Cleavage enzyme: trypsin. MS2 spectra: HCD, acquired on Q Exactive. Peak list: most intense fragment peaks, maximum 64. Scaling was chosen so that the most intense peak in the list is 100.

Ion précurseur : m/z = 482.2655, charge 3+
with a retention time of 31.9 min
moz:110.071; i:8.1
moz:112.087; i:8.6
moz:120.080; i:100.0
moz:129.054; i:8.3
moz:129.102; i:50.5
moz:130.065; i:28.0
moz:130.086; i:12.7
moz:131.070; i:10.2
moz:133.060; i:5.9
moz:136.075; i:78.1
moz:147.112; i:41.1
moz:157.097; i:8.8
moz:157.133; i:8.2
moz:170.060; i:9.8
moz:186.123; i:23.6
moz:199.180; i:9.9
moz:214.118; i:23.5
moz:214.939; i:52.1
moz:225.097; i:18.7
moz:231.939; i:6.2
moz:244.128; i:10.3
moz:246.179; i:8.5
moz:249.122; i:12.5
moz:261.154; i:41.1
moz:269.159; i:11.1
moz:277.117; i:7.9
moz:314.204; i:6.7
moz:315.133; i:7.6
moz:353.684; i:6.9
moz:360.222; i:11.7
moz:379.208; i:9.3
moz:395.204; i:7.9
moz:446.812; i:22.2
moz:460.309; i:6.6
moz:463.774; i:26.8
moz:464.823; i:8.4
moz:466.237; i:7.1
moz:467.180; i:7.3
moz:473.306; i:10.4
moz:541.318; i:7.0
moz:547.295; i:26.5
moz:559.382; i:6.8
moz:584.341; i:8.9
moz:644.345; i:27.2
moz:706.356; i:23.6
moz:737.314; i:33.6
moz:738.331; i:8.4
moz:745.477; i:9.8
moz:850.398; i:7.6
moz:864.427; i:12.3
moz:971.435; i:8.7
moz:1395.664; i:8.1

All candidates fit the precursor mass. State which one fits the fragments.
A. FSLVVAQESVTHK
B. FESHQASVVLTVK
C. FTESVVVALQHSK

(B)
Matched b and y ions by option: 1 for A, 8 for B and 2 for C.

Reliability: 0.99
Fragment assignments:
imm H	110.071
imm F	120.080
y(1)-H2O	129.102
y(1)-NH3	130.086
y(1)	147.112
y(2)	246.179
a(2)	249.122
b(2)	277.117
int VLT	314.204
b(5)^2	315.133
y(4)	460.309
y(10)^2	541.318
y(5)	559.382
y(7)	745.477